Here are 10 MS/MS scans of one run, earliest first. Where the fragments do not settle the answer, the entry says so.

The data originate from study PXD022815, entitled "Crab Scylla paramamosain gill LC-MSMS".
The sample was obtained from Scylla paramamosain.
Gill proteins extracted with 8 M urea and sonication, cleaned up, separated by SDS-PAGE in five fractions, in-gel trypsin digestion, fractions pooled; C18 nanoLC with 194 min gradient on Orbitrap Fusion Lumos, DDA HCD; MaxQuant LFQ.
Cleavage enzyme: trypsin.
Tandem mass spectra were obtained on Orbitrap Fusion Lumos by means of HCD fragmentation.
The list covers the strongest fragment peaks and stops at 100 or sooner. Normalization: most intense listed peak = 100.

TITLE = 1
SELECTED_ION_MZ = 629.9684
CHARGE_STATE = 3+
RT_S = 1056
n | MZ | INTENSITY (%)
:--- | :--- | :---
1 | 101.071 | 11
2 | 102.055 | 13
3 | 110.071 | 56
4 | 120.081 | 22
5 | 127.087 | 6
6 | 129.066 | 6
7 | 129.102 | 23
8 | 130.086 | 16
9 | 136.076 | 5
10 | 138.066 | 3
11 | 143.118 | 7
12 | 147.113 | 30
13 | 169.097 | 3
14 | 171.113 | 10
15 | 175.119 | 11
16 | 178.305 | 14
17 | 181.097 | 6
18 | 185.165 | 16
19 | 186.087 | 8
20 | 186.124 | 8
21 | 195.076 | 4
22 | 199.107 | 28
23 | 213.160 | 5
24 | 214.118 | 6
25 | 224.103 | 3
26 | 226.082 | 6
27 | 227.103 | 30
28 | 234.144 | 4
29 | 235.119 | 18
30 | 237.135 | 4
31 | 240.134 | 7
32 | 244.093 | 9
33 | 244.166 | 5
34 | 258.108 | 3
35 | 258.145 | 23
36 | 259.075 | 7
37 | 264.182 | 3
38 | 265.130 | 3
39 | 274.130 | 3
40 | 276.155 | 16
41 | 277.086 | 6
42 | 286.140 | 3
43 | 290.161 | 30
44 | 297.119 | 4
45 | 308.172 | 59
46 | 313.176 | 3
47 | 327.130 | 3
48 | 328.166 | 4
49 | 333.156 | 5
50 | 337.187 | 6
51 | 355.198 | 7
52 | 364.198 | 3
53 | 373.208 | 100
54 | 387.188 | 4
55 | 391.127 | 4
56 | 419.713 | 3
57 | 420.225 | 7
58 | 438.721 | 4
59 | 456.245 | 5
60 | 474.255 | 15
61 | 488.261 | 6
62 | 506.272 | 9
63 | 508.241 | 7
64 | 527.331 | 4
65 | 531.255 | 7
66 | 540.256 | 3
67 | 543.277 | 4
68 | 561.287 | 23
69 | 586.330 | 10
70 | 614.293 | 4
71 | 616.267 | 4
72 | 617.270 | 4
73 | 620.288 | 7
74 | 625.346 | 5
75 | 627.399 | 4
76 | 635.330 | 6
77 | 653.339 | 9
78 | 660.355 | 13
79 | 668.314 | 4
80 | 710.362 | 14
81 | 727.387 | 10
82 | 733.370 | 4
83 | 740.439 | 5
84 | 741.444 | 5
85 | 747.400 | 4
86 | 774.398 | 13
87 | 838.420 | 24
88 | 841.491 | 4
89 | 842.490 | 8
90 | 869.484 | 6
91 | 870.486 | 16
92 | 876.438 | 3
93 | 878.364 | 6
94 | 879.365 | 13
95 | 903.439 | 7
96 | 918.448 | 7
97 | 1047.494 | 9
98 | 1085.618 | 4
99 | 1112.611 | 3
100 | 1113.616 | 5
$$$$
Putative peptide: AVHPTFGQM[+15.9949]ENVSTPEK (prob. 0.99)
Fragment matches: 101.071 immonium Q | 102.055 immonium E | 110.071 immonium H | 120.081 immonium F | 129.102 y1-H2O | 130.086 y1-NH3 | 143.118 a2 | 147.113 y1 | 171.113 b2 | 181.097 internal PT-H2O | 186.087 internal GQ | 186.124 internal NV-CO | 199.107 internal PT | 214.118 internal NV | 226.082 internal EN-H2O | 227.103 internal PE | 235.119 internal HP | 237.135 internal VH | 244.093 internal EN | 258.145 y2-H2O | 259.075 internal M[+15.9949]E-H2O | 276.155 y2 | 277.086 internal M[+15.9949]E | 286.140 internal STP | 290.161 b3-H2O | 308.172 b3 | 333.156 internal FGQ | 355.198 y3-H2O | 373.208 y3 | 391.127 internal M[+15.9949]EN | 419.713 b8++ | 456.245 y4-H2O | 474.255 y4 | 488.261 b5-H2O | 506.272 b5 | 531.255 internal PTFGQ | 543.277 y5-H2O | 561.287 y5 | 625.346 a6 | 635.330 b6-H2O | 653.339 b6 | 660.355 y6 | 710.362 b7 | 774.398 y7 | 838.420 b8 | 903.439 y8

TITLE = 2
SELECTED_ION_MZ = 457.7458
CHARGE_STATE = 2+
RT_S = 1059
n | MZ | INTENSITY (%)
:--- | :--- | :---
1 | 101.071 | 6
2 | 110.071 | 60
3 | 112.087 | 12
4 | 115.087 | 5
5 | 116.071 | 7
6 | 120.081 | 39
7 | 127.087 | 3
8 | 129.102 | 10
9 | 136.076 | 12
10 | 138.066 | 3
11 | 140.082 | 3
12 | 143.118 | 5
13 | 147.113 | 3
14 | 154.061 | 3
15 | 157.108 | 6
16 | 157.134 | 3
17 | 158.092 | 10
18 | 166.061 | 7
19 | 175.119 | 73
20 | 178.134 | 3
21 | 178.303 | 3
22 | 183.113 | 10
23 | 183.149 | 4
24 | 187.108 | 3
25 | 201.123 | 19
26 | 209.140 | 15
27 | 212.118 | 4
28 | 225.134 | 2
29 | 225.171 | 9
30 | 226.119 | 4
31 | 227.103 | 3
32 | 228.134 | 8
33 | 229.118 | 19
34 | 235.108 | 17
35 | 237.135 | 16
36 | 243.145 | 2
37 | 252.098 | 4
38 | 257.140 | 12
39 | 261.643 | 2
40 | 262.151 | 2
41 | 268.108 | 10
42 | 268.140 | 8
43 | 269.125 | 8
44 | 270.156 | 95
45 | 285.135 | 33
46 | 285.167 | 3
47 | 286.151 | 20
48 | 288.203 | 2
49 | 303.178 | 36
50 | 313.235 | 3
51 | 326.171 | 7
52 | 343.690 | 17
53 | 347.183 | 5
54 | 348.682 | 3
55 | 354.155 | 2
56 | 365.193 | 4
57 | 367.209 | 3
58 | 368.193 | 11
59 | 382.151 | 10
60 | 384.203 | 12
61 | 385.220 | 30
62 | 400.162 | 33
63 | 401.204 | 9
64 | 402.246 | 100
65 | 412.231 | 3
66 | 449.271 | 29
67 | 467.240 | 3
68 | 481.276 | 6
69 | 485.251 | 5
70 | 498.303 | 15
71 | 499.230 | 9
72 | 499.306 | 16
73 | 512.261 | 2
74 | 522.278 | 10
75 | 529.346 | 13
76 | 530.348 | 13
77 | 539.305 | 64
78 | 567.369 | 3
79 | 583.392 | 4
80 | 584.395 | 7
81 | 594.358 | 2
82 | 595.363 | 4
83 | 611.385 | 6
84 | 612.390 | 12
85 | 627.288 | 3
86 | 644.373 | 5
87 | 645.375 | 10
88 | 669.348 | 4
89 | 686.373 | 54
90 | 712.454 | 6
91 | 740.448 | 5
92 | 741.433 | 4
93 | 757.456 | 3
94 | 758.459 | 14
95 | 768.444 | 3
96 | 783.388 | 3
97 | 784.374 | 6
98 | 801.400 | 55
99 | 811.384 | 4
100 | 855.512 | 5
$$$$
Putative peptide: IDFHVQR (prob. 0.99)
Fragment matches: 101.071 immonium Q | 110.071 immonium H | 112.087 immonium R-NH3 | 120.081 immonium F | 157.108 y1-H2O | 158.092 y1-NH3 | 175.119 y1 | 201.123 a2 | 209.140 internal HV-CO | 228.134 internal VQ | 229.118 b2 | 237.135 internal HV | 257.140 internal FH-CO | 261.643 y4-NH3++ | 270.156 y4++ | 285.135 internal FH | 285.167 y2-H2O | 286.151 y2-NH3 | 303.178 y2 | 343.690 y5++ | 365.193 internal HVQ | 384.203 internal FHV | 385.220 y3-NH3 | 400.162 internal DFH | 401.204 y6++ | 402.246 y3 | 499.230 internal DFHV | 512.261 internal FHVQ | 522.278 y4-NH3 | 539.305 y4 | 669.348 y5-NH3 | 686.373 y5 | 783.388 y6-H2O | 784.374 y6-NH3 | 801.400 y6

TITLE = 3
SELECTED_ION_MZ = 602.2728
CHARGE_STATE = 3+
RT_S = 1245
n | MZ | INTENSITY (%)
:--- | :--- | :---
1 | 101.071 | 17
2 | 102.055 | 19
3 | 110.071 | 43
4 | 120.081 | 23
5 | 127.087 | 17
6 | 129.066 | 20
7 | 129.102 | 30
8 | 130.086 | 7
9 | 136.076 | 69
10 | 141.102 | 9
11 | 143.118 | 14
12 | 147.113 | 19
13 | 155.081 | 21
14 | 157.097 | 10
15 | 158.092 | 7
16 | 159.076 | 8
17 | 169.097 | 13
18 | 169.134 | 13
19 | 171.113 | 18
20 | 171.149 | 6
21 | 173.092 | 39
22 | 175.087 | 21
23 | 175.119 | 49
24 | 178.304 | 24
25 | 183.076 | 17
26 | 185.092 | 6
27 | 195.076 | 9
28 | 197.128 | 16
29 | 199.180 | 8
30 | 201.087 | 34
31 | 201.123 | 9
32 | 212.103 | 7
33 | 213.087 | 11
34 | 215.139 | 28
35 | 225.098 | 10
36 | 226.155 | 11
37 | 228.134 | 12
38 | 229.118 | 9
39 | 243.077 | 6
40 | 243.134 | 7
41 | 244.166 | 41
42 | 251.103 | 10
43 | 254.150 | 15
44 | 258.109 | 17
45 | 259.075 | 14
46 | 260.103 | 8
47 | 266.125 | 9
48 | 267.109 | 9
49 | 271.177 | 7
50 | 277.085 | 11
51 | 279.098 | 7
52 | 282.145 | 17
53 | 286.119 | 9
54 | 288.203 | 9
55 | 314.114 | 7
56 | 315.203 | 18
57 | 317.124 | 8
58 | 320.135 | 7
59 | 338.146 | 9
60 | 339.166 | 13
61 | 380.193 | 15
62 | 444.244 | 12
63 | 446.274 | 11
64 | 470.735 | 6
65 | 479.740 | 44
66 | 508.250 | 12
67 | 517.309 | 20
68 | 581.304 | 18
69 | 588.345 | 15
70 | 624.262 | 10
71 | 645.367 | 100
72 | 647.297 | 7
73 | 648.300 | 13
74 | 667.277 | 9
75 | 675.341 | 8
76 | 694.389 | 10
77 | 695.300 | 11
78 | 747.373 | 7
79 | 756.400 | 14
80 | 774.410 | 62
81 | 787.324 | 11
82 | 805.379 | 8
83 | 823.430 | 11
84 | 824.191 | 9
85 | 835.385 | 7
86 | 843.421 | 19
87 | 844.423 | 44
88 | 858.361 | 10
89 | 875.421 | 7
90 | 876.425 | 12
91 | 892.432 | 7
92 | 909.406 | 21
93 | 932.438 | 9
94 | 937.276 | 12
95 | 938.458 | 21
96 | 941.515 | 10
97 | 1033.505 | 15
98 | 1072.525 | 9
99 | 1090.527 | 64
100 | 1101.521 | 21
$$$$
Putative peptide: EAVGAEM[+15.9949]YDELHEAPK (prob. 0.99)
Fragment matches: 102.055 a1 | 110.071 immonium H | 129.102 y1-H2O | 130.086 y1-NH3 | 136.076 immonium Y | 147.113 y1 | 173.092 a2 | 183.076 b2-H2O | 201.087 b2 | 226.155 y2-H2O | 228.134 internal AVG | 244.166 y2 | 258.109 internal GAE | 282.145 b3-H2O | 315.203 y3 | 320.135 internal HEA-H2O | 338.146 internal HEA | 339.166 b4-H2O | 380.193 internal ELH | 444.244 y4 | 581.304 y5 | 694.389 y6 | 823.430 y7 | 938.458 y8 | 1101.521 y9

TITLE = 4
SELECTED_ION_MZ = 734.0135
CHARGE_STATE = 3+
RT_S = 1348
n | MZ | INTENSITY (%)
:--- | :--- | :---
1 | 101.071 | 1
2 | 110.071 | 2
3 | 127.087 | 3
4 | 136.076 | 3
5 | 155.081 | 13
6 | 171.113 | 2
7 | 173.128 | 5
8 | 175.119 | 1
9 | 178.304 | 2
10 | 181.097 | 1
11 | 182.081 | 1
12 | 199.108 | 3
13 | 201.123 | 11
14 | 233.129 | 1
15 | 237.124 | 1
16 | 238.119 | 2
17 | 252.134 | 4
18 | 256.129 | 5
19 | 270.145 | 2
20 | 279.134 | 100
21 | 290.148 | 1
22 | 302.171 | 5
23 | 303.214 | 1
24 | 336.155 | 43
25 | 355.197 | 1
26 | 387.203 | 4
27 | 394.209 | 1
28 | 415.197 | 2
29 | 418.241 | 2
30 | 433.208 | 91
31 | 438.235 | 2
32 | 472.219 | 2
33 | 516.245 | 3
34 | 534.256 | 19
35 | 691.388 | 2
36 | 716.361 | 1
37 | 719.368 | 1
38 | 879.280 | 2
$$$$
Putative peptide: EDGLHPGDQQYLQSVDDRK (prob. 0.60)
Fragment matches: 101.071 immonium Q | 110.071 immonium H | 136.076 immonium Y | 303.214 y2 | 418.241 y3 | 516.245 y4-NH3 | 719.368 y6

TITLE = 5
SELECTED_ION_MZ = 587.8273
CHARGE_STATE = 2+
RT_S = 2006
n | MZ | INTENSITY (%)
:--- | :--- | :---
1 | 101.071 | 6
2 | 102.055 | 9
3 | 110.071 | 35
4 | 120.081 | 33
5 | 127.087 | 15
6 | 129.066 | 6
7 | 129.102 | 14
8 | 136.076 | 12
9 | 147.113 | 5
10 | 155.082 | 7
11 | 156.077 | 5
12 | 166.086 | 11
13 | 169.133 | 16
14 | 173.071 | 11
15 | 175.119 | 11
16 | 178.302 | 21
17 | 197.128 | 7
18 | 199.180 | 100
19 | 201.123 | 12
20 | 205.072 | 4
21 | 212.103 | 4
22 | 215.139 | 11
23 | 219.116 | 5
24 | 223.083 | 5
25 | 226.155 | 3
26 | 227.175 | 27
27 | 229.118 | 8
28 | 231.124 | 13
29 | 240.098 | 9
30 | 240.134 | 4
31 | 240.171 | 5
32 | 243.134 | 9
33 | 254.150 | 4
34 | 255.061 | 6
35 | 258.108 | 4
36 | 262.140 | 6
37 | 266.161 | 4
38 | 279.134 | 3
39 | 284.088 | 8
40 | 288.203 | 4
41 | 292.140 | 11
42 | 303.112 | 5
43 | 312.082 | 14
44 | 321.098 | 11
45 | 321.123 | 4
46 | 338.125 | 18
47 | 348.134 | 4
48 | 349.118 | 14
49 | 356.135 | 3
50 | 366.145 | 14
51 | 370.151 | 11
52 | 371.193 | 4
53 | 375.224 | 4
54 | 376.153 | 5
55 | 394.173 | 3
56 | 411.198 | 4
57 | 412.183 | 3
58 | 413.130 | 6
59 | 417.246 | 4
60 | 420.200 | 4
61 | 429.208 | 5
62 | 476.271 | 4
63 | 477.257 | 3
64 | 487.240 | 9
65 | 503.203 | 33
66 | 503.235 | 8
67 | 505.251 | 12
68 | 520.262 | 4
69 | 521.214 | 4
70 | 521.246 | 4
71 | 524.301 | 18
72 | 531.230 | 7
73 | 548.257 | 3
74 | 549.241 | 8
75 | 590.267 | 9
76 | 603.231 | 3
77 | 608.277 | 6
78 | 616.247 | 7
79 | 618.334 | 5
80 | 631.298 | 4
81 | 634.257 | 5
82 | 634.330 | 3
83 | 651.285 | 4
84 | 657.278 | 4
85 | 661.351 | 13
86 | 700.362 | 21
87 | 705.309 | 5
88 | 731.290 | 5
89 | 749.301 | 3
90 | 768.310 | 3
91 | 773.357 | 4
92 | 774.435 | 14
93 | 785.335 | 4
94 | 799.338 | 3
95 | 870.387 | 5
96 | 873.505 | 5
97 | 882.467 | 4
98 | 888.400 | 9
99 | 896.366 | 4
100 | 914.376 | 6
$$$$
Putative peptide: FGPVIGQTLDK (prob. 0.90)
Fragment matches: 101.071 immonium Q | 120.081 immonium F | 129.102 y1-H2O | 147.113 y1 | 262.140 y2 | 375.224 y3 | 476.271 y4 | 661.351 y6 | 774.435 y7 | 873.505 y8

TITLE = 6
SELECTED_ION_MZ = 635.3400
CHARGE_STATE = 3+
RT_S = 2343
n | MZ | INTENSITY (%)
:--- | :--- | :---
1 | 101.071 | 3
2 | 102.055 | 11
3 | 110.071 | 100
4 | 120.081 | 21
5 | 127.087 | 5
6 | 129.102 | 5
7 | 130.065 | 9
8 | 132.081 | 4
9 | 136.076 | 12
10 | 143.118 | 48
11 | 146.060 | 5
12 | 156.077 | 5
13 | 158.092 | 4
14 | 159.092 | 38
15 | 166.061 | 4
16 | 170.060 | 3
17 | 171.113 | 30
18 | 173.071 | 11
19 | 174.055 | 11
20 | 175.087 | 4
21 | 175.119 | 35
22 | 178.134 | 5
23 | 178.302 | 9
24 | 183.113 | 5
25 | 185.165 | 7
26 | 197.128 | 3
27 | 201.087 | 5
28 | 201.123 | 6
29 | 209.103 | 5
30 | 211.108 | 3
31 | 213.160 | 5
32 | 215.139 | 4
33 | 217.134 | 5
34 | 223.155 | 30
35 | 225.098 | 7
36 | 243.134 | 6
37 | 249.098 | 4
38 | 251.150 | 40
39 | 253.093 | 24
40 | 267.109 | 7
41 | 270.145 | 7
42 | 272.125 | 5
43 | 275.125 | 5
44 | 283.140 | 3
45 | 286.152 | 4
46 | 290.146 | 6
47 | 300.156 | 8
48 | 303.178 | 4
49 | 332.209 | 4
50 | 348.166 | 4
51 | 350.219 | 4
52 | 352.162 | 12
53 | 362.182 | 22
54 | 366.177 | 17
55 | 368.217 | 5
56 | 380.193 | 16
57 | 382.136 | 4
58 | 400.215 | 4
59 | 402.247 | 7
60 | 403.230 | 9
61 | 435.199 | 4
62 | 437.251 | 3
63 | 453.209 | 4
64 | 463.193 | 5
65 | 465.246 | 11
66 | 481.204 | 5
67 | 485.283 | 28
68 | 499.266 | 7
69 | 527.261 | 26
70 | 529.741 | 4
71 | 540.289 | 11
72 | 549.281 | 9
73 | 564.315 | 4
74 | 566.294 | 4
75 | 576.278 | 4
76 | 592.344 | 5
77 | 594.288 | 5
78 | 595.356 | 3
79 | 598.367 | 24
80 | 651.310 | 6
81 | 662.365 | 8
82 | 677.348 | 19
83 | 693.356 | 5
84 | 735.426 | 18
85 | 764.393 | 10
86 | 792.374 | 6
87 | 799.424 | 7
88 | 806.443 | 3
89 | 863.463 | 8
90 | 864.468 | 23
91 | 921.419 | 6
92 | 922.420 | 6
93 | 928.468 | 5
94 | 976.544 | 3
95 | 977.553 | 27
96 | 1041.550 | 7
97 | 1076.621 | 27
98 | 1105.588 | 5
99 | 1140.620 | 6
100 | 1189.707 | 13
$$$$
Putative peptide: GLEVDHLVIEHIM[+15.9949]VQR (prob. 0.99)
Fragment matches: 101.071 immonium Q | 102.055 immonium E | 110.071 immonium H | 143.118 a2 | 158.092 y1-NH3 | 171.113 b2 | 175.119 y1 | 286.152 y2-NH3 | 300.156 b3 | 303.178 y2 | 350.219 internal HLV | 352.162 internal VDH | 362.182 internal IEH-H2O | 366.177 internal DHL | 368.217 y6-CH4SO++ | 380.193 internal IEH | 400.215 y6++ | 402.247 y3 | 465.246 internal VDHL | 481.204 internal EVDH | 485.283 y4-CH4SO | 549.281 y4 | 598.367 y5-CH4SO | 651.310 b6 | 662.365 y5 | 735.426 y6-CH4SO | 764.393 b7 | 799.424 y6 | 863.463 b8 | 864.468 y7-CH4SO | 928.468 y7 | 976.544 b9 | 977.553 y8-CH4SO | 1041.550 y8 | 1076.621 y9-CH4SO | 1105.588 b10 | 1140.620 y9 | 1189.707 y10-CH4SO

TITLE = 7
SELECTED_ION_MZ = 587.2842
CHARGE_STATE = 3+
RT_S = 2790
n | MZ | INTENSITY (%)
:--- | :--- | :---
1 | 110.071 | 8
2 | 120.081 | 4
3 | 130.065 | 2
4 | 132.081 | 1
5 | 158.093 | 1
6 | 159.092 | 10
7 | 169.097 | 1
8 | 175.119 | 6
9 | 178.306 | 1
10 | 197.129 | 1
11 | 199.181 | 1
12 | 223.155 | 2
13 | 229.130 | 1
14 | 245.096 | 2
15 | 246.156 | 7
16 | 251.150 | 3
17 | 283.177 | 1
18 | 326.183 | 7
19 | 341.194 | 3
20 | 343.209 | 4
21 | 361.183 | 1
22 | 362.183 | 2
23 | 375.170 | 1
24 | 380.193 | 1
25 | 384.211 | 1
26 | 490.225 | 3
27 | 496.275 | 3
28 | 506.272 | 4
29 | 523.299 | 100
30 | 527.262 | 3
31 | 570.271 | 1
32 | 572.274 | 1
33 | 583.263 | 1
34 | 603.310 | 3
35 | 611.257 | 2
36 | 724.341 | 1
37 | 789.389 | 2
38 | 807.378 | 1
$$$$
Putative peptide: ETFNHLTQWLEDAR (prob. 0.90)
Fragment matches: 110.071 immonium H | 120.081 immonium F | 158.093 y1-NH3 | 159.092 immonium W | 175.119 y1 | 229.130 y2-NH3 | 246.156 y2 | 361.183 y3 | 490.225 y4 | 570.271 b9-H2O++ | 603.310 y5 | 611.257 b5-H2O | 724.341 b6-H2O | 789.389 y6

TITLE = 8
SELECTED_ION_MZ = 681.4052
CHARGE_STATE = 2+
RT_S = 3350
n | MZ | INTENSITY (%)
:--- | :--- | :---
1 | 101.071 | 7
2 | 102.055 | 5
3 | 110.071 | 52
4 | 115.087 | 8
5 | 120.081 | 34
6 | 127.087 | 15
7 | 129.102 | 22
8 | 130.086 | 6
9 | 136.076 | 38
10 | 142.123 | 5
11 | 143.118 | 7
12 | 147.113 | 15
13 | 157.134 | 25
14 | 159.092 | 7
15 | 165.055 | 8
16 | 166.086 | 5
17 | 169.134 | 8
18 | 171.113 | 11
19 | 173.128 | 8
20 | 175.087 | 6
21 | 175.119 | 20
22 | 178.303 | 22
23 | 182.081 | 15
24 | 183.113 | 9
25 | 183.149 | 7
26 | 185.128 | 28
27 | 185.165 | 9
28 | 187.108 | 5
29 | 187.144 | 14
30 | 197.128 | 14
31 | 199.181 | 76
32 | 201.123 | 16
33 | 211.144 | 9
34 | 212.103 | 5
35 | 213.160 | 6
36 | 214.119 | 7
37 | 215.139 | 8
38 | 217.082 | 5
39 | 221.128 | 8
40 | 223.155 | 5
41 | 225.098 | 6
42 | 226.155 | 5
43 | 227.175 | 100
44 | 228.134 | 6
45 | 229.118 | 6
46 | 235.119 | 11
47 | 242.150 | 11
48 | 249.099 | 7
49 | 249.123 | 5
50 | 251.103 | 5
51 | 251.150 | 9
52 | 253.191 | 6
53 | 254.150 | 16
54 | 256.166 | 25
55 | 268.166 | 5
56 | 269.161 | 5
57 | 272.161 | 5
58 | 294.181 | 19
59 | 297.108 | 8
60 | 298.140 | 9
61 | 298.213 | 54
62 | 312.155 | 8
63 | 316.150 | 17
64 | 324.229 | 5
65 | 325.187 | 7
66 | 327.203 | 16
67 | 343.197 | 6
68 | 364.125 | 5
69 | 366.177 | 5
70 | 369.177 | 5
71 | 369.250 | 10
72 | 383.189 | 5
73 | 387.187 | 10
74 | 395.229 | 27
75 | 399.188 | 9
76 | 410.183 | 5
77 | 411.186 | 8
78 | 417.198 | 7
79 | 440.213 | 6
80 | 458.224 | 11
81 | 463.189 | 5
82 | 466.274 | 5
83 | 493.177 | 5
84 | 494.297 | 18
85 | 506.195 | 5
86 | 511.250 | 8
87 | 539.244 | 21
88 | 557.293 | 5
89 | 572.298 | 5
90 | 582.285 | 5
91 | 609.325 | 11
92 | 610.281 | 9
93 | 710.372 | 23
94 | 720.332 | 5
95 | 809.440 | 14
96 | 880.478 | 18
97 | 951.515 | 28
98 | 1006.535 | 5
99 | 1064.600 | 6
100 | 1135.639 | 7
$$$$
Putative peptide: LLAIAAVTDVTFK (prob. 0.99)
Fragment matches: 120.081 immonium F | 129.102 y1-H2O | 130.086 y1-NH3 | 147.113 y1 | 199.181 a2 | 227.175 b2 | 242.150 internal AAV | 254.150 internal AVT-H2O | 256.166 internal AIA | 272.161 internal AVT | 294.181 y2 | 298.140 internal VTD-H2O | 298.213 b3 | 316.150 internal VTD | 327.203 internal AIAA | 343.197 internal AAVT | 369.250 internal LAIA | 387.187 internal AVTD | 395.229 y3 | 417.198 internal TDVT | 494.297 y4 | 609.325 y5 | 710.372 y6 | 809.440 y7 | 880.478 y8 | 951.515 y9 | 1064.600 y10 | 1135.639 y11

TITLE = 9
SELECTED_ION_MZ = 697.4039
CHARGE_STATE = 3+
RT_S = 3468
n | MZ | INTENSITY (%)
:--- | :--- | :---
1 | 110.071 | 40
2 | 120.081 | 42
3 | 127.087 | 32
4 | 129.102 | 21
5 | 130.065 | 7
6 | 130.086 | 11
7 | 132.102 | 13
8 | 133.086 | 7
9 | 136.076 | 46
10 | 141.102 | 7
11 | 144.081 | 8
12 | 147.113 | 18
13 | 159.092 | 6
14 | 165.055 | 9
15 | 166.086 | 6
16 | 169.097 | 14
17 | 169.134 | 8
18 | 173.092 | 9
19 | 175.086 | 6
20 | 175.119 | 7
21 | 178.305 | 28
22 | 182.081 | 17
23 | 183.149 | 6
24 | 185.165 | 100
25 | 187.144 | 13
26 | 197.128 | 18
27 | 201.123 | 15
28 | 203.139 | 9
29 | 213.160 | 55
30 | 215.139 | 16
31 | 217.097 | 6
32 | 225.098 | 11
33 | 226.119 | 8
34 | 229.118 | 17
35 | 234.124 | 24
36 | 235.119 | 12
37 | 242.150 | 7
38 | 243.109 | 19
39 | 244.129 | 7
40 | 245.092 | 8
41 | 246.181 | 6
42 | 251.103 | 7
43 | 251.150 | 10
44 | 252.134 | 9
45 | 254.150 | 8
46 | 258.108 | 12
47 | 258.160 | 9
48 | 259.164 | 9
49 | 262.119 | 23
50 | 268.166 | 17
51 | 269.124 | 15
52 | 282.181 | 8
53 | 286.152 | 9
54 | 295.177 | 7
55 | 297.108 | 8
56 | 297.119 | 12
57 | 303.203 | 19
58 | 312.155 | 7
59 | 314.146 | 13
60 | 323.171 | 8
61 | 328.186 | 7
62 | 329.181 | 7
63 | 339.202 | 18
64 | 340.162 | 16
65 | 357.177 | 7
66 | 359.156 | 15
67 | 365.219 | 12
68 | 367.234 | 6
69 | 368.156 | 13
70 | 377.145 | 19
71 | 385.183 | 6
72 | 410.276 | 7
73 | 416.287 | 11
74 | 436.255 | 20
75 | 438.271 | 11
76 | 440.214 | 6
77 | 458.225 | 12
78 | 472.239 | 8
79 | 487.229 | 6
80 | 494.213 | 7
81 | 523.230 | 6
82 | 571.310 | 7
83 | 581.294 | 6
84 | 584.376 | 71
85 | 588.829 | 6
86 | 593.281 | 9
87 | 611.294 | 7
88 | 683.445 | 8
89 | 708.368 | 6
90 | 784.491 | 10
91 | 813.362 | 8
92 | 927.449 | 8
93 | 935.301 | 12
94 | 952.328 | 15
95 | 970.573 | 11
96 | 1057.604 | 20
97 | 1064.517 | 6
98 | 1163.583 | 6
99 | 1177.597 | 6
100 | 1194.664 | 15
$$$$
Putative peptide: IVITAADVIHSWTVPALGVK (prob. 0.99)
Fragment matches: 110.071 immonium H | 129.102 y1-H2O | 130.086 y1-NH3 | 147.113 y1 | 159.092 immonium W | 185.165 a2 | 213.160 b2 | 226.119 internal TAA-H2O | 242.150 internal ALG | 244.129 internal TAA | 246.181 y2 | 258.108 internal AAD | 268.166 internal VPA | 282.181 internal PAL | 303.203 y3 | 328.186 internal DVI | 339.202 internal PALG | 357.177 internal AADV | 359.156 internal TAAD | 416.287 y4 | 438.271 internal PALGV | 584.376 y6 | 588.829 y11-H2O++ | 683.445 y7 | 784.491 y8 | 970.573 y9 | 1057.604 y10 | 1194.664 y11

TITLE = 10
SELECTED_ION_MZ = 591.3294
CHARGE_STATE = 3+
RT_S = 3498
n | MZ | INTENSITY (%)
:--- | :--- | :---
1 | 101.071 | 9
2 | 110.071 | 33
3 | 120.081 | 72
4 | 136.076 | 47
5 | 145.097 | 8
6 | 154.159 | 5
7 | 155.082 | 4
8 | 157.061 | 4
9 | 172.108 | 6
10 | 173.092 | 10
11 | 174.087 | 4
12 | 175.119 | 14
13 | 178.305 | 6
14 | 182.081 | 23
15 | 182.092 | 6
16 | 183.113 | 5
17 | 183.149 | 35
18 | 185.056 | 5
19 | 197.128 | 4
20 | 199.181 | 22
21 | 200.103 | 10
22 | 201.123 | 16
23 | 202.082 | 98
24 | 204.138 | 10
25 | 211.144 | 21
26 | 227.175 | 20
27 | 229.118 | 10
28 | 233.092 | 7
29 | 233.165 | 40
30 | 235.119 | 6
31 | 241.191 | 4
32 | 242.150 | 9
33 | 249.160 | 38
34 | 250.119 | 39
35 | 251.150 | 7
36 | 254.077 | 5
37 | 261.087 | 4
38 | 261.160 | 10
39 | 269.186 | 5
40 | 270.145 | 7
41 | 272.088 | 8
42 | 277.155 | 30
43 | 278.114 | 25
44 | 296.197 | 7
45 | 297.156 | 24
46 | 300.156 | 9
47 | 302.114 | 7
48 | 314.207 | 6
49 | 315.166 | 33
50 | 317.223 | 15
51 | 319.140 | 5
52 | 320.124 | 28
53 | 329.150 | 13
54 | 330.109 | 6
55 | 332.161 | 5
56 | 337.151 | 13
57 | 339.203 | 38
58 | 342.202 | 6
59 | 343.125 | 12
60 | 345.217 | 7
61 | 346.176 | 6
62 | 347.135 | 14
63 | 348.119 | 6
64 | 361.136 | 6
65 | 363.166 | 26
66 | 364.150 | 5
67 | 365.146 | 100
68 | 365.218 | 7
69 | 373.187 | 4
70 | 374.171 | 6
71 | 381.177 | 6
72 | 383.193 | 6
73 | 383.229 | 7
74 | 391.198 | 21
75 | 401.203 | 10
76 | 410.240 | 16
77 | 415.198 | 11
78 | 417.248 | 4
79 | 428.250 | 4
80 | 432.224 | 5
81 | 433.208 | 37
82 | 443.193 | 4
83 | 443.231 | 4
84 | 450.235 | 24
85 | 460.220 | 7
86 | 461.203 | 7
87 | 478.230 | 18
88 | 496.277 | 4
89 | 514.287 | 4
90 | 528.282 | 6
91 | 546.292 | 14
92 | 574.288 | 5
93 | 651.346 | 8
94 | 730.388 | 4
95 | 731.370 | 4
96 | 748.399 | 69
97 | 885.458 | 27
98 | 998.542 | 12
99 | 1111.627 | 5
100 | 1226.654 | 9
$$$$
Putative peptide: FLTAIDLLHPSFLER (prob. 0.99)
Fragment matches: 110.071 immonium H | 120.081 immonium F | 175.119 y1 | 233.165 a2 | 261.160 b2 | 300.156 internal AID | 332.161 internal PSF | 342.202 internal IDL | 401.203 internal TAID | 417.248 y3 | 443.231 y7++ | 574.288 internal PSFLE | 651.346 y5 | 730.388 y6-H2O | 731.370 y6-NH3 | 748.399 y6 | 885.458 y7 | 998.542 y8 | 1111.627 y9 | 1226.654 y10